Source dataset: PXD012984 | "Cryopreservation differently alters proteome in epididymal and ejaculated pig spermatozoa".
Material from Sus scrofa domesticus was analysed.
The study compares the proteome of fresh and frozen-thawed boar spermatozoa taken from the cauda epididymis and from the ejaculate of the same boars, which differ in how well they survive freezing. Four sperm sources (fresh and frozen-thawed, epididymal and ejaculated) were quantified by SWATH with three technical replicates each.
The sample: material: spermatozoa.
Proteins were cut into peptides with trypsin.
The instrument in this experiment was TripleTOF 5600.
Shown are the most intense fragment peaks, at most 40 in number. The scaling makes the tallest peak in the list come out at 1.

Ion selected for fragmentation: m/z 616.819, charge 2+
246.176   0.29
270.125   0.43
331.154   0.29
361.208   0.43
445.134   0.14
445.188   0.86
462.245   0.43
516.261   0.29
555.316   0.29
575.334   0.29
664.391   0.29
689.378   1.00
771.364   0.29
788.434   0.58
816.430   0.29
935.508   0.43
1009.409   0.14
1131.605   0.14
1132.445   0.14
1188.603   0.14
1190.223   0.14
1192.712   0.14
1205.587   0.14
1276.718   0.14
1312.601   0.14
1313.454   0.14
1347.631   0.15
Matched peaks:
mz,ion
246.176,y2 +VK
361.208,y3 +D
462.245,y4 +T
575.334,y5 +I
689.378,y6 +N
788.434,y7 +V
935.508,y8 +F
445.188,b3 +(pyro)-QWF
771.364,b6 +VNI
270.125,a2
Possible peptides: {"(pyro)-QWFVNITDVK": "almost certain, 99%"}
Formula: C59H85N13O16 | Theoretical neutral mass: 1231.6237 Da | Share of listed intensity explained: 61% | Bonds covered: 7 of 9 | Source protein: Isoleucine--tRNA ligase, mitochondrial (IARS2, A0A0B8RZH4)